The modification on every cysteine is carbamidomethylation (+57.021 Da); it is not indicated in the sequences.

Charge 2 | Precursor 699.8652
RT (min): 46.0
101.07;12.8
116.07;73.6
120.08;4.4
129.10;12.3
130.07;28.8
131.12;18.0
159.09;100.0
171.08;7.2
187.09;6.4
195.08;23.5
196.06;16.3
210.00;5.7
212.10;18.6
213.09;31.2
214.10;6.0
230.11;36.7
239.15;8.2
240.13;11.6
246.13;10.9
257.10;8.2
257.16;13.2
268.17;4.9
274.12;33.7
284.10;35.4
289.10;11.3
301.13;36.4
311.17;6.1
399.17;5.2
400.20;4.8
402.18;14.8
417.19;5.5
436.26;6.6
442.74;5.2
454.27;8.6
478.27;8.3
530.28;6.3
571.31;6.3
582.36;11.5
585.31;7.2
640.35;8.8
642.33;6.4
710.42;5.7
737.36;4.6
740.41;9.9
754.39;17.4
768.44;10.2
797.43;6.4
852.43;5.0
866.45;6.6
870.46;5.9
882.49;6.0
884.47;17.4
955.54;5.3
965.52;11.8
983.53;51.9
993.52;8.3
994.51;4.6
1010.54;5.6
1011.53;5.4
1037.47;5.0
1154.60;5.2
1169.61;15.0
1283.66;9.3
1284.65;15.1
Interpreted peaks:
mz,ion
116.07,y1 +P
230.11,y2 +N
274.12,b2 +LC
402.18,b3 +Q
530.28,b4 +K
740.41,b6 +PL
797.43,b7 +G
884.47,b8 +S
442.74,b8^2
983.53,b9 +V
1169.61,b10 +W
585.31,b10^2
1283.66,b11 +N
642.33,b11^2
212.10,y2-18
213.09,y2-17
399.17,y3-17
754.39,y7-18
852.43,y8-17
866.45,b8-18
965.52,b9-18
246.13,a2
955.54,a9
257.16,internal QK
268.17,internal PLG
289.10,internal CQ
301.13,internal WN
400.20,internal VWN
417.19,internal CQK
454.27,internal PLGSV
640.35,internal PLGSVW
101.07,Imm-Q
159.09,Imm-W
Top candidate: LCQKPLGSVWNP
Chance of being right: 99%
Modified residues: only the fixed ones
Chemical formula: C63H99N17O17S
Calculated monoisotopic mass: 1397.7126 Da
Precursor error: +2.4 ppm
Intensity explained: 66%
Bonds covered: 9 of 11
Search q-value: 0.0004
Neutral mass: 1397.716 Da

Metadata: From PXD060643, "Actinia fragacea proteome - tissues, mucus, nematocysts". The sample derives from Actinia fragacea. Recorded for this sample: extract: SDT buffer protein extract, trypsin digest. For digestion, trypsin was used. Instrument: Q Exactive HF (fragmentation by HCD).